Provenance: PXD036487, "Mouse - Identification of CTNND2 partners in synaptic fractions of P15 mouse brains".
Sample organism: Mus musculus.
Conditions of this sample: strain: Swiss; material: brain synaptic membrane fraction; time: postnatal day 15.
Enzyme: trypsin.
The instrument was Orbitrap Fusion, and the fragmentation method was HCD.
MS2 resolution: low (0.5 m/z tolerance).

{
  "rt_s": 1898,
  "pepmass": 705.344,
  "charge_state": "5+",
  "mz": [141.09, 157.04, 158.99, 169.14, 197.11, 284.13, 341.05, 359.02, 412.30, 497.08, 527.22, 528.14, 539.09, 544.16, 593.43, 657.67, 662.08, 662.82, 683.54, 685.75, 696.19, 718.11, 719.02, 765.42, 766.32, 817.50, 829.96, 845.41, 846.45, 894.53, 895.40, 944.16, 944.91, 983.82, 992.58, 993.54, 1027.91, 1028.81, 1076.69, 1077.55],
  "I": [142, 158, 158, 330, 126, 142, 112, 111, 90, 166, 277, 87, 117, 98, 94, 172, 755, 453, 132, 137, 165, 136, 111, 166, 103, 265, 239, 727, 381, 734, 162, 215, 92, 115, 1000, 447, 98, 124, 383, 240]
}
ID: ASAPRPPPAPADGADPAPVEESEARPDGEGSPSKGR [0.90]
PTMs: none
Calculated monoisotopic mass: 3521.6771 Da
Share of listed intensity explained: 64%
Backbone bonds with an ion: 12 of 35
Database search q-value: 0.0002
Protein's organism: Mus musculus
Stretches of unproven order: A1-S2, A3-A9, P10-G13, A14-D15, S22-G28, E29-S31, P32-R36
Annotation:
  544.16 y5
  817.50 y8 +EGS
  765.42 y15++
  829.96 y16++ +E
  894.53 y17++ +E
  944.16 y18++ +V
  992.58 y19++ +P
  662.08 y19+++
  1027.91 y20++ +A
  685.75 y20+++
  1076.69 y21++ +P
  718.11 y21+++
  158.99 b2 +AS
  845.41 b9
  593.43 b13++
  157.04 y1-H2O
  527.22 y5-NH3
  141.09 b2-H2O
  528.14 y5-NH3 13C
  846.45 b9 13C